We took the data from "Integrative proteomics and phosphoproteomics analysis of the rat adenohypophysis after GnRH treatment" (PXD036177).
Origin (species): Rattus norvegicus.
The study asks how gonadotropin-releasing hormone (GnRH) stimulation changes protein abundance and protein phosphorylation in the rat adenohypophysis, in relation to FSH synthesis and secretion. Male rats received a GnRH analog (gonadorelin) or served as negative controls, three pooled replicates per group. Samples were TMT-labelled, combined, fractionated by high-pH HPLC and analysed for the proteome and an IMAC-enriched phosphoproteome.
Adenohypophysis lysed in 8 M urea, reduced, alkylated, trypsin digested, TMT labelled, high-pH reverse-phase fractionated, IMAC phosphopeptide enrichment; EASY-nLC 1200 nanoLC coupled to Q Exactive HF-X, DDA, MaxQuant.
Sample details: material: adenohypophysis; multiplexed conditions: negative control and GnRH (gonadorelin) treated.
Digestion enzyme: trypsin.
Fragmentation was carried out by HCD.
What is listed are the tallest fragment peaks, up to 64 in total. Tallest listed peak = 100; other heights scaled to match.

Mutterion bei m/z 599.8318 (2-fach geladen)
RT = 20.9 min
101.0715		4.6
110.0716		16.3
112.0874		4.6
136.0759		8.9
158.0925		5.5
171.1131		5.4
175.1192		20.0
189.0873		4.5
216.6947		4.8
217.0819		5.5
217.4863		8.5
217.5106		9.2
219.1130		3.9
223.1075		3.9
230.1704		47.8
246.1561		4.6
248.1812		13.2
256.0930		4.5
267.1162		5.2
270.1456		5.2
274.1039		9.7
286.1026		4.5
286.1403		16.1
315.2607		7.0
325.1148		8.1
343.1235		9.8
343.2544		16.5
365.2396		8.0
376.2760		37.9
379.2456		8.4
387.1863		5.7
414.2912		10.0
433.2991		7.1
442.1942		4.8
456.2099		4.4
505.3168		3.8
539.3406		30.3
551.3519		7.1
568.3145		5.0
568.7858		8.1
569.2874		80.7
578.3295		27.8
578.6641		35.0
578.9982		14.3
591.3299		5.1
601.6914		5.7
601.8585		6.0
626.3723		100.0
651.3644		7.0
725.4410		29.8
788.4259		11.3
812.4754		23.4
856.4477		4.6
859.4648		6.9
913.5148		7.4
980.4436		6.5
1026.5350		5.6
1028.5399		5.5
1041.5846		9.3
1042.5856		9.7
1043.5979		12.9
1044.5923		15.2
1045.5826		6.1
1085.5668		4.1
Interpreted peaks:
m/z 626.3723: y3
m/z 230.1704: tag ion
m/z 376.2760: y1
m/z 539.3406: y2
m/z 725.4410: y4
m/z 812.4754: y5
m/z 286.1403: b3
m/z 274.1039: internal GDT
m/z 136.0759: immonium Y
m/z 913.5148: y6
m/z 387.1863: b4
m/z 1028.5399: y7
m/z 171.1131: b2
m/z 256.0930: internal GDT-18
m/z 456.2099: b5-18
m/z 1085.5668: y8
Rank 1: IGDTSVSYK[+229.1629]
Confidence in the match: near certain
Matched intensity: 41% | Bond coverage: 8 of 8 | Source protein: Lamin-B1 (Lmnb1, P70615) | Location: 475-483